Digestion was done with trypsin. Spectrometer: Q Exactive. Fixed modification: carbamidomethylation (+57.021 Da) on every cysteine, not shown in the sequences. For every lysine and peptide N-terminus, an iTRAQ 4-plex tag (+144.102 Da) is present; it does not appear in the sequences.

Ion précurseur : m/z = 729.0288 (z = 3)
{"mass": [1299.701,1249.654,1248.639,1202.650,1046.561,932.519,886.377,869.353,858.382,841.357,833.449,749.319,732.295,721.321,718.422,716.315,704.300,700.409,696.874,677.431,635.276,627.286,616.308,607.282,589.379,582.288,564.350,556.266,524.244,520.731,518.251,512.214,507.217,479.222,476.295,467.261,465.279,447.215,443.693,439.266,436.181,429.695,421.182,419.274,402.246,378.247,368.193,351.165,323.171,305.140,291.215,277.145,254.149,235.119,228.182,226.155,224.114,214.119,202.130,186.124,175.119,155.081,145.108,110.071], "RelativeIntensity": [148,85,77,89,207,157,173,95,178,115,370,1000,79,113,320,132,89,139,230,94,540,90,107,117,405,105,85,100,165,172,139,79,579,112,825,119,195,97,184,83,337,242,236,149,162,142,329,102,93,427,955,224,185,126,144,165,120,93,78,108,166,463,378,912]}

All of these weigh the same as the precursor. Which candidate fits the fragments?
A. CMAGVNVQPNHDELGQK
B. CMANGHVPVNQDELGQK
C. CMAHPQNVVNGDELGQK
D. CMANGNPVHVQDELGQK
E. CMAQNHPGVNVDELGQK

It is E, CMAQNHPGVNVDELGQK. Match counts for b and y ions: 9 for A, 9 for B, 10 for C, 9 for D and 19 for E.

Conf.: confident, 99%
Ion assignments: [(291.215, "y(1) +K"), (419.274, "y(2) +Q"), (476.295, "y(3) +G"), (589.379, "y(4) +L"), (718.422, "y(5) +E"), (833.449, "y(6) +D"), (932.519, "y(7) +V"), (1046.561, "y(8) +N"), (1202.650, "y(10) +GV"), (1299.701, "y(11) +P"), (305.140, "b(1) +C"), (436.181, "b(2) +M"), (507.217, "b(3) +A"), (635.276, "b(4) +Q"), (749.319, "b(5) +N"), (886.377, "b(6) +H"), (443.693, "b(6)++"), (520.731, "b(8)++ +PG"), (627.286, "b(10)++ +VN"), (402.246, "y(2)-NH3"), (700.409, "y(5)-H2O"), (732.295, "b(5)-NH3"), (869.353, "b(6)-NH3"), (512.214, "b(8)-NH3++"), (277.145, "a(1)"), (479.222, "a(3)"), (607.282, "a(4)"), (721.321, "a(5)"), (858.382, "a(6)"), (155.081, "internal-PG"), (186.124, "internal-VN-CO"), (214.119, "internal-VN"), (235.119, "internal-HP"), (254.149, "internal-PGV"), (368.193, "internal-PGVN"), (467.261, "internal-PGVNV"), (582.288, "internal-PGVNVD"), (110.071, "H immonium"), (145.108, "whole tag")]